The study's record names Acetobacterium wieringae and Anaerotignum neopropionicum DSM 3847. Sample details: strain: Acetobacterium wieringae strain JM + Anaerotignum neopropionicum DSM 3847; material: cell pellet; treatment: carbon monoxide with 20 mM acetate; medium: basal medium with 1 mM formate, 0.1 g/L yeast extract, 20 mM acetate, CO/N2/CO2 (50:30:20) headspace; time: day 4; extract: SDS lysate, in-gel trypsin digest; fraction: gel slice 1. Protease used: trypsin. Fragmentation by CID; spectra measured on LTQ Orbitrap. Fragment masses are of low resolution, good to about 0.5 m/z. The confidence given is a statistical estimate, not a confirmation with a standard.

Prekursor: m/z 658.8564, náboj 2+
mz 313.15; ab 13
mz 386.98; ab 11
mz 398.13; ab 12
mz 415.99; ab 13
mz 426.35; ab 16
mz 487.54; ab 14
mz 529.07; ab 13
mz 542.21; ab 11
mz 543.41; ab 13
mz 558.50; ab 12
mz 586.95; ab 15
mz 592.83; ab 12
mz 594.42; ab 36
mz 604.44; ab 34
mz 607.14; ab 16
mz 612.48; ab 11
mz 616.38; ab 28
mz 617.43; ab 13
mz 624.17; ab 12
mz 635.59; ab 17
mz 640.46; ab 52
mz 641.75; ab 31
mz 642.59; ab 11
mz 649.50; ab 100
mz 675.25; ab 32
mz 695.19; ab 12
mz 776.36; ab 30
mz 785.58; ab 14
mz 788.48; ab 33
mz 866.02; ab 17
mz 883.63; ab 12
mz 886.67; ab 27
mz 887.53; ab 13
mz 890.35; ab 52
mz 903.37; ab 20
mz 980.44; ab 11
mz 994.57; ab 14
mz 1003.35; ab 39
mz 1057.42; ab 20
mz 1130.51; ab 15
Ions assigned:
604.44	y6
675.25	y7
788.48	y8
1130.51	y11
415.99	b4
529.07	b5
398.13	b4-H2O
624.17	b6-H2O
695.19	b7-H2O
994.57	b10-H2O
649.50	p-H2O 2+
First choice: SVDNLLAGIEASK (prob. 0.99)
Chemical formula: C56H97N15O21 | Theoretical neutral mass: 1315.6983 Da | Protein: DNA ligase (ligA, A0A1F2PFC6) | Neutral mass: 1315.698 Da | Order taken from the database: S1-V2, D3-N4, G8-K13